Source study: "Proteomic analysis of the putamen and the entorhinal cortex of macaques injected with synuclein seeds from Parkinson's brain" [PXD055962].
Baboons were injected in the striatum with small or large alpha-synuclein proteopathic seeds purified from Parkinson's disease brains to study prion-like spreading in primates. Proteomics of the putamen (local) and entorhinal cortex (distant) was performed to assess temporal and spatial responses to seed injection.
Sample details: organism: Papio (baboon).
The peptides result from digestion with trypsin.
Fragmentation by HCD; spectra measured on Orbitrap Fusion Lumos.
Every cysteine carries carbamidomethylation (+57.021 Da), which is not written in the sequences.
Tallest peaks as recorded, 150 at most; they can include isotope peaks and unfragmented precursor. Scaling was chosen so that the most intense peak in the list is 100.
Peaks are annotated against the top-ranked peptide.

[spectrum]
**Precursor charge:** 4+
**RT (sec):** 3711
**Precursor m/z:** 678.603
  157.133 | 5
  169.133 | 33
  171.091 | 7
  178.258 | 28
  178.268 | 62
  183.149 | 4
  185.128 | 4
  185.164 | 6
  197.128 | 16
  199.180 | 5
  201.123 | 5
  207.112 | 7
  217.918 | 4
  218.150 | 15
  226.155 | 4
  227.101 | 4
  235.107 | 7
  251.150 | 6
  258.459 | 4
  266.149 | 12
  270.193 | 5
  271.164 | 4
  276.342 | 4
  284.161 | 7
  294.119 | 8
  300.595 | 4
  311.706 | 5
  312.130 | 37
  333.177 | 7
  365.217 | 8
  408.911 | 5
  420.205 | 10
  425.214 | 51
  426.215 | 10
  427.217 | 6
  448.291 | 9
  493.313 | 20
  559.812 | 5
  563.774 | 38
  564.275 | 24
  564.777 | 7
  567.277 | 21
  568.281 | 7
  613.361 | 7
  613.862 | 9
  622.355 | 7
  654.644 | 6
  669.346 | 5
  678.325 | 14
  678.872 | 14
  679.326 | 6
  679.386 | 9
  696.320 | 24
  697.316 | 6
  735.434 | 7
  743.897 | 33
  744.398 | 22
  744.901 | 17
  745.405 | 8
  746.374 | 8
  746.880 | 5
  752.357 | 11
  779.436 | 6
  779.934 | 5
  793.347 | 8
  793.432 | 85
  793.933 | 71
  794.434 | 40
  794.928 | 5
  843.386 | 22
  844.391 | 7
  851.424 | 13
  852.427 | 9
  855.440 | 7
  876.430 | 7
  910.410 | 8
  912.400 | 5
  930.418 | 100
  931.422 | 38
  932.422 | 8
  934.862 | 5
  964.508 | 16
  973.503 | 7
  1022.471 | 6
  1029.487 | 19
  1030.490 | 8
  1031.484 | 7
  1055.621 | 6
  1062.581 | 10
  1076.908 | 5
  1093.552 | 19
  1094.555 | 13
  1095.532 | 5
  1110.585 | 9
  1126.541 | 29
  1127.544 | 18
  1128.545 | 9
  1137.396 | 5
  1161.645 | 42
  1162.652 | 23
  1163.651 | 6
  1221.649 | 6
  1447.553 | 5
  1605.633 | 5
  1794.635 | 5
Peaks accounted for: [(218.15, "y2"), (333.18, "y3"), (420.21, "y4"), (567.28, "y5"), (696.32, "y6"), (843.39, "y7"), (930.42, "y8"), (1029.49, "y9"), (1126.54, "y10"), (563.77, "y10++"), (312.13, "b3"), (425.21, "b4"), (752.36, "b7"), (851.42, "b8"), (964.51, "b9"), (1093.55, "b10"), (1221.65, "b11"), (743.90, "b14++"), (793.43, "b15++"), (201.12, "y2-NH3"), (912.40, "y8-H2O"), (294.12, "b3-H2O"), (169.13, "int(VP-CO)"), (197.13, "int(VP)"), (207.11, "int(SF-CO)"), (226.16, "int(KP)"), (235.11, "int(SF)"), (251.15, "int(HL)"), (266.15, "int(PPA)"), (284.16, "int(PVS)"), (365.22, "int(PPAV)"), (427.22, "int(PTEV)"), (669.35, "int(PTEVIE)"), (426.22, "b4 iso1"), (564.28, "y10++ iso1"), (564.78, "y10++ iso2"), (568.28, "y5 iso1"), (744.40, "b14++ iso1"), (744.90, "b14++ iso2"), (745.41, "b14++ iso3"), (793.93, "b15++ iso1"), (794.43, "b15++ iso2"), (844.39, "y7 iso1"), (852.43, "b8 iso1"), (931.42, "y8 iso1"), (932.42, "y8 iso2"), (1030.49, "y9 iso1"), (1031.48, "y9 iso2"), (1094.56, "b10 iso1"), (1127.54, "y10 iso1"), (1128.55, "y10 iso2")]
Proposed peptides:
* SSHLPTEVIEKPPAVPVSFEFSDAK (prob. 0.99)
Modified residues: none; Order not shown by the fragments: S1-H3, P5-E7, P12-A14, A24-K25